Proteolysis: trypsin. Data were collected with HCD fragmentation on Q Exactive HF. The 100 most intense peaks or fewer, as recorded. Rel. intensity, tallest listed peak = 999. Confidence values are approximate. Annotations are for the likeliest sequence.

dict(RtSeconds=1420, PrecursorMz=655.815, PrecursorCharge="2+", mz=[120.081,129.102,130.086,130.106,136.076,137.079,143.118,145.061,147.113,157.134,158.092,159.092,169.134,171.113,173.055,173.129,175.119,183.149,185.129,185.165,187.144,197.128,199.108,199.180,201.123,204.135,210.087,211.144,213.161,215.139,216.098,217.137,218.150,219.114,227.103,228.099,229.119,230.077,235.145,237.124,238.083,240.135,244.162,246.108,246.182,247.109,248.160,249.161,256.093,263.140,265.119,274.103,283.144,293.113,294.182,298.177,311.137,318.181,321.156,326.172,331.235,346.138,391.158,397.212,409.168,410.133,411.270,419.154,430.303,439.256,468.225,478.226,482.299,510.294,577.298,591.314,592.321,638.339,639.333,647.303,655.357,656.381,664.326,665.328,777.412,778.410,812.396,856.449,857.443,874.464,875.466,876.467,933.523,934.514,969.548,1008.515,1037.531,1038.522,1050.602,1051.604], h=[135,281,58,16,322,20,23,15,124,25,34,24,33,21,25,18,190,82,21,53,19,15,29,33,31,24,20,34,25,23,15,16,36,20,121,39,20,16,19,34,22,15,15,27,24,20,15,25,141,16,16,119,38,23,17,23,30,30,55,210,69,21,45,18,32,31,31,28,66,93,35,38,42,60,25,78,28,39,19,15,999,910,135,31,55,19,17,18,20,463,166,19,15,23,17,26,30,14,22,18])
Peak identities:
| m/z | ion |
|---|---|
| 175.119 | y1 |
| 478.226 | y4 |
| 577.298 | y5 |
| 664.326 | y6 |
| 777.412 | y7 |
| 874.464 | y8 |
| 1037.531 | y9 |
| 173.055 | b2 |
| 274.103 | b3 |
| 647.303 | b6 |
| 158.092 | y1-NH3 |
| 856.449 | y8-H2O |
| 857.443 | y8-NH3 |
| 256.093 | b3-H2O |
| 419.154 | b4-H2O |
| 145.061 | a2 |
| 246.108 | a3 |
| 298.177 | internal PIS |
| 136.076 | imm. Y |
| 137.079 | imm. Y M+1 |
| 665.328 | y6 M+1 |
| 778.410 | y7 M+1 |
| 875.466 | y8 M+1 |
| 876.467 | y8 M+2 |
Best hit: N[+0.9840]GTYPISVSSER
Certainty: 0.98
Modifications: deamidation on N1; Calculated mass: 1309.6150 Da; Bond coverage: 8 of 11; Neutral mass: 1309.615 Da; Residues whose order the peaks leave open: N1-G2, S9-E11